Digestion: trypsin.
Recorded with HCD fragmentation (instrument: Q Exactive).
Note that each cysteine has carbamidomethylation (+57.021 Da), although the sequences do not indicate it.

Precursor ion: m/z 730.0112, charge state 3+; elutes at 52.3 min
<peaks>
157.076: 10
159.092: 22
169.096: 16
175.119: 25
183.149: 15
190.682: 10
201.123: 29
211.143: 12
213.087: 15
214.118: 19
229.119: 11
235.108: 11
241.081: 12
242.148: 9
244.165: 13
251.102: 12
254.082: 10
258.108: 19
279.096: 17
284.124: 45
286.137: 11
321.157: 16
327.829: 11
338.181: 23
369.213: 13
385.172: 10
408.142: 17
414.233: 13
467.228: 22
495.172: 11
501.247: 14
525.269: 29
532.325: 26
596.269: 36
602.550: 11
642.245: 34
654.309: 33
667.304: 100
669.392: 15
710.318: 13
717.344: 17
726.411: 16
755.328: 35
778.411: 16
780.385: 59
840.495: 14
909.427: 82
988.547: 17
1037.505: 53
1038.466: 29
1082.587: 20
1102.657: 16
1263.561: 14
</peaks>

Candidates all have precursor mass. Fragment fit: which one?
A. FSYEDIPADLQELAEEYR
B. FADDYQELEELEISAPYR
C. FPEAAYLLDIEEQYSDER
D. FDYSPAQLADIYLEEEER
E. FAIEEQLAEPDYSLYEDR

FSYEDIPADLQELAEEYR, choice A.

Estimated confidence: 99%
Fragment matches:
ion	m/z
internal-PA	169.096
y1	175.119
internal-IP-CO	183.149
internal-DI-CO	201.123
internal-IP	211.143
internal-DI	229.119
b2	235.108
internal-LQ	242.148
internal-SY	251.102
internal-QE	258.108
internal-PAD	284.124
y2-NH3	321.157
y2	338.181
internal-YED	408.142
y3	467.228
internal-SYED	495.172
internal-PADLQ	525.269
y4	596.269
b5	642.245
internal-PADLQE	654.309
y5	667.304
y12++	717.344
b6	755.328
y6	780.385
y7	909.427
y8	1037.505